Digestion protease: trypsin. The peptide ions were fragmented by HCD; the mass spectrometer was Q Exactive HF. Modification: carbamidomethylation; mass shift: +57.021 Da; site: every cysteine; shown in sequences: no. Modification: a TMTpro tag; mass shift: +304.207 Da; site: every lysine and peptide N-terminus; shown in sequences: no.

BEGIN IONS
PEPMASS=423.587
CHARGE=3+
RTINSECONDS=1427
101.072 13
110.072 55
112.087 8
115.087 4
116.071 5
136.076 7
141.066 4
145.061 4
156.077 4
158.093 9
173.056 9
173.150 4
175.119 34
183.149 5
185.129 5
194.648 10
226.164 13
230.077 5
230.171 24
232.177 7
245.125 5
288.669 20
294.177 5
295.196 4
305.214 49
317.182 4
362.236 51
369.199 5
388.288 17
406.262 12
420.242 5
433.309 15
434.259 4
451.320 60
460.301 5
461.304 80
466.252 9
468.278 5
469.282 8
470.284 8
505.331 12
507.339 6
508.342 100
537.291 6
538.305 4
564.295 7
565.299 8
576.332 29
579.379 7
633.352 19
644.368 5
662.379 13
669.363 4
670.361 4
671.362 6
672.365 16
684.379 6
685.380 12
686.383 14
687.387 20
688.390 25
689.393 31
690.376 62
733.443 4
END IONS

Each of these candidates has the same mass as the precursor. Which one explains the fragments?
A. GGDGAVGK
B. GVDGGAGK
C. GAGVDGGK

Chosen: B (GVDGGAGK). Looking at matched b and y ions, we get 4 for A, 9 for B and 4 for C.

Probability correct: 99%
Annotated peaks: 145.061 int(DG-28) | 173.056 int(DG) | 226.164 y(1)^2 | 230.077 int(DGG) | 305.214 cleaved tag | 362.236 b(1) | 433.309 a(2) | 451.320 y(1) | 461.304 b(2) | 508.342 y(2) | 576.332 b(3) | 579.379 y(3) | 633.352 b(4) | 662.379 a(5) | 672.365 b(5)-18 | 690.376 b(5)